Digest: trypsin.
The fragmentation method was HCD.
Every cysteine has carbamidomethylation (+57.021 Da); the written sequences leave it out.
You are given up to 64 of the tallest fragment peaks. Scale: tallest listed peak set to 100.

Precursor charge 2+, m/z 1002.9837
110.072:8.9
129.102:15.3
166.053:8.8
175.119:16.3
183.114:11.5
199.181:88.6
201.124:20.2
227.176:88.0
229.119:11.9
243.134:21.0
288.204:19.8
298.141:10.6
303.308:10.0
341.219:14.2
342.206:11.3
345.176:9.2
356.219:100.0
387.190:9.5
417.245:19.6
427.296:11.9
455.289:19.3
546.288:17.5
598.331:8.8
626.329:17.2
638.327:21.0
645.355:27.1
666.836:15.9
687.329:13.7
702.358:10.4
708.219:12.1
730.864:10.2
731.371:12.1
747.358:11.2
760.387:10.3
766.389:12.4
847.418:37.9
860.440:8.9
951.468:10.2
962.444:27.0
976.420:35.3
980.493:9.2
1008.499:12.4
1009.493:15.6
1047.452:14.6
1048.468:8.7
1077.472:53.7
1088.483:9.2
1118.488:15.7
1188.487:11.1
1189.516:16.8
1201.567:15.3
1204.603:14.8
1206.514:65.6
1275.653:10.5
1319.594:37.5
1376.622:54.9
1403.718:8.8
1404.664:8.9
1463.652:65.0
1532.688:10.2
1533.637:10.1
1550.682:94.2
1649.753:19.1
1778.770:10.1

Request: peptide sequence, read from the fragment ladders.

The precursor, m/z 1002.9837 with charge state 2+, has neutral mass 2003.953 Da.

We read the y series from the C-terminus, starting from water plus a proton (19.018):
y1 175.119: +156.101 = R
y2 288.204: +113.085 = L/I
y3 417.245: +129.041 = E
y4 546.288: +129.043 = E
y5 645.355: +99.067 = V
y6 760.387: +115.032 = D
y7 847.418: +87.031 = S
y8 962.444: +115.026 = D
y9 1077.472: +115.028 = D
y10 1206.514: +129.042 = E
y11 1319.594: +113.080 = L/I
y12 1376.622: +57.028 = G
y13 1463.652: +87.030 = S
y14 1550.682: +87.030 = S
y15 1649.753: +99.071 = V
Gap between the last y ion and the whole peptide (MH+): 355.21 = a gap, left open

b series from the N-terminal end, starting value H+ (1.007):
b2 227.176: +226.169 = a mass that would fit L/I + L/I
b3 356.219: +129.043 = E
b4 455.289: +99.070 = V

These steps get as far as {226.169}EVSSGLEDDSDVEELR, leaving the gaps open. Any L could be I.

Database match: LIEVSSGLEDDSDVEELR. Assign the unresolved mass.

226.169: LI, 226.168 by calculation
Its calculated mass is 2003.954 Da, and the precursor gives 2003.953.

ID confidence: secure
Interpreted peaks: 356.219 is b3, 1550.682 is y14, 199.181 is a2, 227.176 is b2, 1206.514 is y10, 1463.652 is y13, 1376.622 is y12, 1077.472 is y9, 847.418 is y7, 1319.594 is y11, 645.355 is y5, 962.444 is y8, 243.134 is internal IE, 201.124 is internal EV-CO, 288.204 is y2, 417.245 is y3, 455.289 is b4, 1649.753 is y15, 546.288 is y4, 175.119 is y1, 427.296 is a4, 229.119 is internal EV, 342.206 is internal IEV, 760.387 is y6, 387.190 is internal SGLE, 345.176 is internal SSGL